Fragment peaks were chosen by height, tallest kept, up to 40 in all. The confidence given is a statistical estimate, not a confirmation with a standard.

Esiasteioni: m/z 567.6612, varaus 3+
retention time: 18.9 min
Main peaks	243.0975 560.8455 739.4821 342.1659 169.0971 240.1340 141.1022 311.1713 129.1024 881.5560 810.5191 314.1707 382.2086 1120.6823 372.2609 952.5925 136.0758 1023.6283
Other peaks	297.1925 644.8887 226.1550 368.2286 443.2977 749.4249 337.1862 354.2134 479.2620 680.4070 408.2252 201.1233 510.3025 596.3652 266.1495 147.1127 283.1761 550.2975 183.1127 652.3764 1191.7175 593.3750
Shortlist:
* [Acetyl]-AEVAPAPAAAAPAKAPKK (0.99)
Mods: acetylation on the N-terminus | Elemental formula: C77H129N21O22 | Precursor error: -0.2 ppm | Bonds covered: 13 of 17 | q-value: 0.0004 | Measured neutral mass: 1699.962 Da | Order taken from the database: A1-E2, P12-K14, P16-K17
Ion assignments: 147.1127 [y1], 372.2609 [y3], 443.2977 [y4], 739.4821 [y7], 810.5191 [y8], 881.5560 [y9], 952.5925 [y10], 1023.6283 [y11], 1120.6823 [y12], 560.8455 [y12²⁺], 1191.7175 [y13], 596.3652 [y13²⁺], 644.8887 [y14²⁺], 680.4070 [y15²⁺], 243.0975 [b2], 342.1659 [b3], 129.1024 [y1-H2O], 314.1707 [a3], 141.1022 [int. AP-CO], 169.0971 [int. AP], 226.1550 [int. PK], 240.1340 [int. APA], 266.1495 [int. PAP], 297.1925 [int. PAK], 311.1713 [int. APAA], 337.1862 [int. APAP], 368.2286 [int. APAK], 382.2086 [int. PAAAA], 408.2252 [int. PAPAA], 479.2620 [int. PAPAAA], 593.3750 [int. PAKAPK]

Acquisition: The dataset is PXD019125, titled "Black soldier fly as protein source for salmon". Taxonomy: Salmo salar. Sample conditions: material: skin mucus; time: 7 weeks of feeding. Proteolysis: trypsin. Fragment spectra were generated by HCD and measured on Q Exactive.